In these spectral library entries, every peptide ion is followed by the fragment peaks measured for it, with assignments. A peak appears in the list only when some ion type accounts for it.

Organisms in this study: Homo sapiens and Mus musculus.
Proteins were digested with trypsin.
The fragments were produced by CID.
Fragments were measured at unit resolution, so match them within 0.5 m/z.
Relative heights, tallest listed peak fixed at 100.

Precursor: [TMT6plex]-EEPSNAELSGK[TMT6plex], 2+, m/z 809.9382
331.19 6.8% (a1)
359.17 30.9% (b1)
376.30 4.5% (y1)
433.09 8.9% (y2)
460.26 25.6% (a2)
488.26 75.0% (b2)
489.38 4.2% (b2 isotope)
520.24 15.1% (y3)
633.31 42.9% (y4)
762.37 29.5% (y5)
769.21 5.3% (b5-NH3)
786.18 23.5% (b5)
801.03 59.9% (p-H2O 2+)
829.28 4.5% (a6)
833.32 7.6% (y6)
857.58 14.5% (b6)
947.64 7.0% (y7)
986.38 26.7% (b7)
1099.41 18.0% (b8)
1131.63 100.0% (y9)
1168.51 4.2% (b9-H2O)
1186.72 10.8% (b9)
1260.66 6.1% (y10)
1261.56 4.9% (y10 isotope)
Match confidence: 99%